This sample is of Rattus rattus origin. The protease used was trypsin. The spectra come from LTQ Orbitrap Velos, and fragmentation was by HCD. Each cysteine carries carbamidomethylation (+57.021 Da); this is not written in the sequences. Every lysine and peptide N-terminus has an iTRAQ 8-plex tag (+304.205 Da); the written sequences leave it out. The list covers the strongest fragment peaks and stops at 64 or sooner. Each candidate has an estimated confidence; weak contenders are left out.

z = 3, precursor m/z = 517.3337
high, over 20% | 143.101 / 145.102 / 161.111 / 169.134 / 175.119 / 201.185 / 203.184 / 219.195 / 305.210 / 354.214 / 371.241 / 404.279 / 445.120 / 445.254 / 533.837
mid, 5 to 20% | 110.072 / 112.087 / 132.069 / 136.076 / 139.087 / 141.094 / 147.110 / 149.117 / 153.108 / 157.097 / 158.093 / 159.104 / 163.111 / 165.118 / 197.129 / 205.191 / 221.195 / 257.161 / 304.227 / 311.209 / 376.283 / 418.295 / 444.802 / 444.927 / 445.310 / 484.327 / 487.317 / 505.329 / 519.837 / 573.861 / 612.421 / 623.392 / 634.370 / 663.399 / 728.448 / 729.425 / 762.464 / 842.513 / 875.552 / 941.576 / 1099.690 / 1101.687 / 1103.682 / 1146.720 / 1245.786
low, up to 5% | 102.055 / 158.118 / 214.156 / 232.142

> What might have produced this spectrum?
#1 VTEKIPVR: high, 99%

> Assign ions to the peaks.
102.06 (immonium E) | 112.09 (immonium R-NH3) | 158.09 (y1-NH3) | 175.12 (y1) | 257.16 (y2-NH3) | 305.21 (cleaved tag) | 354.21 (y3-NH3) | 371.24 (y3) | 376.28 (a1) | 404.28 (b1) | 484.33 (y4) | 487.32 (b2-H2O) | 505.33 (b2) | 533.84 (b4++) | 573.86 (y7++) | 634.37 (b3) | 663.40 (internal TEK) | 1146.72 (y7)

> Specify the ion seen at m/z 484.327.
m/z 484.327: y4, the last 4 residues (IPVR), charge 1+.

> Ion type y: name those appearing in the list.
y1, y3, y4 and y7.

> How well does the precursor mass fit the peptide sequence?
That is an error of -1.3 ppm, since the calculated m/z is 517.3344.

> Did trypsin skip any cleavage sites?
1 missed: after K4.